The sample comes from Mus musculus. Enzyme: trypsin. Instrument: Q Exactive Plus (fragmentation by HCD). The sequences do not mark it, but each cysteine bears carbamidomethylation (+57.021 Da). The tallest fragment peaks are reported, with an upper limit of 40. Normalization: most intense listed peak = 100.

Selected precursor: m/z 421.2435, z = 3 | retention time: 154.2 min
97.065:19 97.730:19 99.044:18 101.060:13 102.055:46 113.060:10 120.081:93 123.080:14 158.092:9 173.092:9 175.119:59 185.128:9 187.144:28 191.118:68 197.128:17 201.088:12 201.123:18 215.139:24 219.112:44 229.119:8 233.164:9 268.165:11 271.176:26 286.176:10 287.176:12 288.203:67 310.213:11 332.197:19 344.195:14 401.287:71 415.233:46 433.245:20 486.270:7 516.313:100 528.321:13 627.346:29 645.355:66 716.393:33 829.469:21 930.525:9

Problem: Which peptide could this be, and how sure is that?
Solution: {"AFLTLAEDILR": "99%"}

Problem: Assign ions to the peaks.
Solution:
175.119 → y1
288.203 → y2
401.287 → y3
516.313 → y4
645.355 → y5
716.393 → y6
829.469 → y7
930.525 → y8
219.112 → b2
332.197 → b3
433.245 → b4
158.092 → y1-NH3
271.176 → y2-NH3
627.346 → y5-H2O
528.321 → b5-H2O
191.118 → a2
173.092 → internal AE-CO
185.128 → internal LA
187.144 → internal LT-CO
197.128 → internal LT-H2O
201.088 → internal AE
201.123 → internal DI-CO
215.139 → internal LT
229.119 → internal DI
268.165 → internal TLA-H2O
286.176 → internal TLA
102.055 → immonium E
120.081 → immonium F